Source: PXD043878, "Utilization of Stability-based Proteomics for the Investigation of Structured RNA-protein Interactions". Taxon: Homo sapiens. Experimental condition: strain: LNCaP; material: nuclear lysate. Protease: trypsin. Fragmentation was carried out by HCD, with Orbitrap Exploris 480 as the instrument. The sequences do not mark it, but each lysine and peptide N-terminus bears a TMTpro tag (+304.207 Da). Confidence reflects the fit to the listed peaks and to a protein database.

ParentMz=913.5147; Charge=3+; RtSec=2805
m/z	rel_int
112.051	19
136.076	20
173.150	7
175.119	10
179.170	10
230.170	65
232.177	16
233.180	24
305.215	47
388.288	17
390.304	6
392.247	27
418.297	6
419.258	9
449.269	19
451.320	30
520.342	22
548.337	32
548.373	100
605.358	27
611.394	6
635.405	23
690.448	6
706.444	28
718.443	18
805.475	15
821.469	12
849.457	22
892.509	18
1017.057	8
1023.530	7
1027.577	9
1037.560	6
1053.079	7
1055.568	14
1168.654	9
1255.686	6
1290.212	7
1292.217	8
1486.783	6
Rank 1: SGVGLSSYLSTEKDASPK, 99%
Modified residues: only the fixed ones
Molecular formula: C102[13C]21H203N23[15N]6O39
Calculated mass: 2737.5320 Da
Mass error: -3.5 ppm
Matched intensity: 66%
Cleavages seen: 15 of 17
Protein: Specifically androgen-regulated gene protein (SARG, Q9BW04)
Precursor neutral mass: 2737.522 Da
Identified fragments:
  451.320 y1+
  548.373 y2+
  635.405 y3+
  706.444 y4+
  821.469 y5+
  392.247 b1+
  449.269 b2+
  548.337 b3+
  605.358 b4+
  718.443 b5+
  805.475 b6+
  892.509 b7+
  1055.568 b8+
  1168.654 b9+
  1255.686 b10+
  1017.057 b14++
  1037.560 b8-H2O+
  520.342 a3+
  690.448 a5+
  1027.577 a8+
  136.076 Y immonium
  305.215 cleaved tag